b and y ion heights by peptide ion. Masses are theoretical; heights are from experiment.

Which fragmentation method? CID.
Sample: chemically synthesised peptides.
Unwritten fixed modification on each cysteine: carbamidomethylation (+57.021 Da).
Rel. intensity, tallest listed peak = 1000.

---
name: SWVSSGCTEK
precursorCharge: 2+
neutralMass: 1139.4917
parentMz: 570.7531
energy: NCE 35
ions:
- [867.3876, 1000, "y8"]
- [768.3193, 890, "y7"]
- [274.1186, 710, "b2"]
- [373.1870, 290, "b3"]
- [681.2872, 250, "y6"]
- [594.2552, 200, "y5"]
- [460.2191, 120, "b4"]
- [547.2511, 60, "b5"]
- [527.2371, 50, "y9^2+"]
- [994.3935, 50, "b9"]
- [434.1975, 40, "y8^2+"]
- [377.2031, 30, "y3"]
- [537.2337, 30, "y4"]
- [865.3509, 30, "b8"]
- [276.1554, 20, "y2"]
- [604.2725, 20, "b6"]
- [764.3032, 10, "b7"]

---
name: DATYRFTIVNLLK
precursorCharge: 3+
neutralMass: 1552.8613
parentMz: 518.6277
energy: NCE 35
ions:
- [684.4059, 1000, "y11^2+"]
- [586.3923, 280, "y5"]
- [451.1823, 210, "b4"]
- [633.8821, 190, "y10^2+"]
- [474.2999, 170, "y8^2+"]
- [699.4763, 140, "y6"]
- [428.2034, 130, "b7^2+"]
- [487.3239, 130, "y4"]
- [187.0713, 90, "b2"]
- [288.1190, 70, "b3"]
- [484.7455, 70, "b8^2+"]
- [552.3504, 60, "y9^2+"]
- [293.6998, 50, "y5^2+"]
- [350.2418, 50, "y6^2+"]
- [400.7657, 40, "y7^2+"]
- [647.8431, 40, "b11^2+"]
- [704.3852, 40, "b12^2+"]
- [373.2809, 30, "y3"]
- [800.5240, 30, "y7"]
- [260.1969, 20, "y2"]
- [377.6796, 20, "b6^2+"]
- [534.2797, 20, "b9^2+"]
- [607.2834, 20, "b5"]
- [754.3519, 20, "b6"]
- [855.3995, 20, "b7"]
- [244.1656, 10, "y4^2+"]
- [304.1454, 10, "b5^2+"]
- [591.3011, 10, "b10^2+"]
- [719.9245, 10, "y12^2+"]

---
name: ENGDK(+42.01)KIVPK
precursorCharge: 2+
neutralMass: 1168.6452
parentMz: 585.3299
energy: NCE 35
ions:
- [926.5670, 1000, "y8"]
- [244.1656, 870, "y2"]
- [520.8086, 540, "y9^2+"]
- [463.7507, 270, "b8^2+"]
- [754.5186, 250, "y6"]
- [377.7629, 230, "y6^2+"]
- [343.2340, 210, "y3"]
- [456.3181, 160, "y4"]
- [1040.6099, 150, "y9"]
- [827.4258, 130, "b7"]
- [512.2771, 120, "b9^2+"]
- [1023.5469, 110, "b9"]
- [414.2165, 50, "b7^2+"]
- [416.1412, 50, "b4"]
- [435.2764, 40, "y7^2+"]
- [714.3417, 40, "b6"]
- [869.5455, 40, "y7"]
- [301.1143, 20, "b3"]
- [357.6745, 20, "b6^2+"]
- [293.6270, 10, "b5^2+"]

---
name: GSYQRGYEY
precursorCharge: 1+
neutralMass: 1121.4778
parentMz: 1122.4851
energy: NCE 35
ions:
- [941.4112, 1000, "b8"]
- [592.2838, 270, "b5"]
- [812.3686, 130, "b7"]
- [687.3097, 60, "y5"]
- [978.4316, 60, "y7"]
- [649.3052, 50, "b6"]
- [815.3682, 40, "y6"]
- [436.1827, 30, "b4"]
- [1065.4636, 20, "y8"]